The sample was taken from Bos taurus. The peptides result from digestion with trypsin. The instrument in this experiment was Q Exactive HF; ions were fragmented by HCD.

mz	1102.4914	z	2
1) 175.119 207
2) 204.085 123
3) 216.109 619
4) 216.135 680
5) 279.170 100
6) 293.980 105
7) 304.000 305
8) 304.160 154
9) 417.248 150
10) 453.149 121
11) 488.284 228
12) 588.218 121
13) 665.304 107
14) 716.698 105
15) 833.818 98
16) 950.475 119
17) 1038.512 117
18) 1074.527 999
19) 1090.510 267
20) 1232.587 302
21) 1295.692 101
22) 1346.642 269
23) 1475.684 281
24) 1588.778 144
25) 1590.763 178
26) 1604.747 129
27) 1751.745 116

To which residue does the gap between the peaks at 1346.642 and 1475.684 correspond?
gap=129.042; residue=glutamate (E); residue mass=129.043

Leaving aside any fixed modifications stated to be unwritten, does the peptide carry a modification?
Yes. Present: oxidation on M3 and oxidation on M4.

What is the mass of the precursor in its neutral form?
Applying (m/z − 1.00728) × 2 yields 2202.968 Da.

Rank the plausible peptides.
ASM(+15.99)M(+15.99)YLENGTPDTAAMALER
Reliability: high, 99%
Other contenders: -

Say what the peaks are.
175.12,y1
304.16,y2
417.25,y3
453.15,b4
488.28,y4
665.30,y13-NH3 2+
1074.53,y10
1232.59,y12
1346.64,y13
1475.68,y14
1588.78,y15

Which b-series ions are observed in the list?
b4.

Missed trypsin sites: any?
None were missed.

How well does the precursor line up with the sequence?
Computed m/z 1102.4870, giving +3.9 ppm error.